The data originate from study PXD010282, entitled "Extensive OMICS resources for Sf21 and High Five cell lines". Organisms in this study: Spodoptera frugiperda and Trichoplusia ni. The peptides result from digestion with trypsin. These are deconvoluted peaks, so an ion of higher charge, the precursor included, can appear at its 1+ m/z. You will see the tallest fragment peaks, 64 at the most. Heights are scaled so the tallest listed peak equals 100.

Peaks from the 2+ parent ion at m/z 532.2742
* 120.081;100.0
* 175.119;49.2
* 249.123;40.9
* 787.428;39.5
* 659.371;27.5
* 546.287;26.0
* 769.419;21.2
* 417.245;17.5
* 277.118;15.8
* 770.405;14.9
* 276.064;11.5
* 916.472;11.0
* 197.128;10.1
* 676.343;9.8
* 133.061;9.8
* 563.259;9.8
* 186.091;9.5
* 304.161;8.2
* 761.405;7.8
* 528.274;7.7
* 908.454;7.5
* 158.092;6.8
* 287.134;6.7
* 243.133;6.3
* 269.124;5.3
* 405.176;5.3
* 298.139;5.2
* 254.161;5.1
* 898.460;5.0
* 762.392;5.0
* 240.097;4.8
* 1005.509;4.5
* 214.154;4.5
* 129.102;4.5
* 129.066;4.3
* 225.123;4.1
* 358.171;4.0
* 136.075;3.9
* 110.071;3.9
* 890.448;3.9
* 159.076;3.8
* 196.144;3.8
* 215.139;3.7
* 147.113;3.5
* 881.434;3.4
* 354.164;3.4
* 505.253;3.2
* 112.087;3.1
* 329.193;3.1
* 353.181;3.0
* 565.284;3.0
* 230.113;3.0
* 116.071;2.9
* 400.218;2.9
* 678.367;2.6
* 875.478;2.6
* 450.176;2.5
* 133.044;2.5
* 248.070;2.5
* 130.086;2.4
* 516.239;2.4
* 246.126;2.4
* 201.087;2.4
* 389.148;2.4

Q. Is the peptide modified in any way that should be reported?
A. The answer is no.

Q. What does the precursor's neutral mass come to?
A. From (m/z − 1.00728) × 2 we get 1062.534 Da.

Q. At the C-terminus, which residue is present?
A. R, that is, arginine.

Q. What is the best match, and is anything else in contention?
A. FEQIELER
How sure: 99%

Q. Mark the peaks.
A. [(175.12, "y1"), (304.16, "y2"), (417.25, "y3"), (546.29, "y4"), (659.37, "y5"), (787.43, "y6"), (916.47, "y7"), (277.12, "b2"), (405.18, "b3"), (158.09, "y1-NH3"), (287.13, "y2-NH3"), (400.22, "y3-NH3"), (528.27, "y4-H2O"), (769.42, "y6-H2O"), (770.41, "y6-NH3"), (898.46, "y7-H2O"), (249.12, "a2"), (215.14, "internal IE-CO"), (225.12, "internal IE-H2O"), (243.13, "internal IE"), (112.09, "immonium R-NH3"), (120.08, "immonium F")]

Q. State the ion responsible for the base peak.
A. The peak at m/z 120.081 belongs to immonium F, i.e. the immonium ion of phenylalanine.

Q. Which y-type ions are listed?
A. y1, y2, y3, y4, y5, y6 and y7.

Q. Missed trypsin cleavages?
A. Count: 0.

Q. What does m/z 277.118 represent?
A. The ion b2 gives the peak at m/z 277.118; it corresponds to the first 2 residues (FE), charge 1+.